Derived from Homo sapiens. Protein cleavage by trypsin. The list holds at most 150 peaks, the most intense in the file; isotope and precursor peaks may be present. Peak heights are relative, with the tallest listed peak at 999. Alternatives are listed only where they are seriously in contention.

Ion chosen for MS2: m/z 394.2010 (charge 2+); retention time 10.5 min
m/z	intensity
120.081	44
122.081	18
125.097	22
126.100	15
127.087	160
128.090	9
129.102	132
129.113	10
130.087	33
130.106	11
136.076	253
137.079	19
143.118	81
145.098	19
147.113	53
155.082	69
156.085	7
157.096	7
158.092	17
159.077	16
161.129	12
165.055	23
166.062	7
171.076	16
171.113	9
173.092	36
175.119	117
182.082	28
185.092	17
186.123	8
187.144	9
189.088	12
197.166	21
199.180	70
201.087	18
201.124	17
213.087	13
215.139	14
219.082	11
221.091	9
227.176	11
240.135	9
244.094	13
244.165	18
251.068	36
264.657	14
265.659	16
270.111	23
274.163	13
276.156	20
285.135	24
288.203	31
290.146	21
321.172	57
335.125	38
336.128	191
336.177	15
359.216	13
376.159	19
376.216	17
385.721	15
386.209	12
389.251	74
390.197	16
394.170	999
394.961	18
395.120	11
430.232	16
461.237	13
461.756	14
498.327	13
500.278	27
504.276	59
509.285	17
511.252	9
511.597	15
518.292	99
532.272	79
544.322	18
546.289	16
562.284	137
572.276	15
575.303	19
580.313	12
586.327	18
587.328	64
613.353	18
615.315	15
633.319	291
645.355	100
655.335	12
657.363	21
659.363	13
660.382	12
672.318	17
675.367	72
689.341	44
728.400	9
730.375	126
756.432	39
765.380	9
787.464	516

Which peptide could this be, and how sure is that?
GPDETLR
P(correct): 0.99
Not ruled out: n/a

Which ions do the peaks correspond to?
127.087: a2; 128.090: a2 isotope; 129.113: immonium R; 155.082: b2; 156.085: b2 isotope; 158.092: y1-NH3; 175.119: y1; 270.111: b3; 288.203: y2; 389.251: y3; 500.278: y4-H2O; 518.292: y4; 615.315: y5-H2O; 633.319: y5; 730.375: y6